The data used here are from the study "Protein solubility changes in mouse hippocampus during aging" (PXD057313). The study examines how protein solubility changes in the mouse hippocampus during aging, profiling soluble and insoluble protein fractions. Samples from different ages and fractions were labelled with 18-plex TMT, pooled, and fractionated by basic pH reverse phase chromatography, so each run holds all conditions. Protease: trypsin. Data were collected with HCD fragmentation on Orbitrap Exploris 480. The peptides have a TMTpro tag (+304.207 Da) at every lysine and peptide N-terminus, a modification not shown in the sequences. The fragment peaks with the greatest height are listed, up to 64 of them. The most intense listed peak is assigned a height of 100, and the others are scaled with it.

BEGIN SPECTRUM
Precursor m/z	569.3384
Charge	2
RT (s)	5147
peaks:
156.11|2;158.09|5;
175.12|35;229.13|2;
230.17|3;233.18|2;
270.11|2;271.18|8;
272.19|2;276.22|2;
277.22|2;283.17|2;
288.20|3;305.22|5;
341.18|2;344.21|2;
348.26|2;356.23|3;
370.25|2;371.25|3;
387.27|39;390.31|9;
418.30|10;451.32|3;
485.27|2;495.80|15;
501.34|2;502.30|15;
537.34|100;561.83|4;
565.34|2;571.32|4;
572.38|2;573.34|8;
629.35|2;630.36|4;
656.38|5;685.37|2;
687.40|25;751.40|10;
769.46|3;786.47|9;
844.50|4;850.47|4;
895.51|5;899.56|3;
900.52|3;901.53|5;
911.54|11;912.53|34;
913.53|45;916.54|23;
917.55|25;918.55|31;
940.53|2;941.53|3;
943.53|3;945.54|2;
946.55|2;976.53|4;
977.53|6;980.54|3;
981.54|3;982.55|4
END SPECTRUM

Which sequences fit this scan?
LM(ox)ADVLR (0.99)

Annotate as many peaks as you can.
- 537.34: a2
- 387.27: y3
- 175.12: y1
- 687.40: b4-CH4SO
- 502.30: y4
- 751.40: b4
- 418.30: b1
- 786.47: b5-CH4SO
- 390.31: a1
- 573.34: y5
- 271.18: y2-NH3
- 305.22: tag ion
- 158.09: y1-NH3
- 656.38: y6-CH4SO
- 850.47: b5
- 288.20: y2
- 899.56: b6-CH4SO
- 501.34: b2-CH4SO
- 565.34: b2
- 946.55: b6-H2O M+1
- 945.54: b6-H2O
- 485.27: y4-NH3
- 572.38: b3-CH4SO
- 370.25: y3-NH3

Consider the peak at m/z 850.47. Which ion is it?
The peak at m/z 850.47 comes from b5, that is, the first 5 residues (LMADV), charge 1+.

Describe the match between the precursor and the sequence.
Theoretical m/z = 569.3347, thus error = +6.5 ppm.

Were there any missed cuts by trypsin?
No missed cleavages.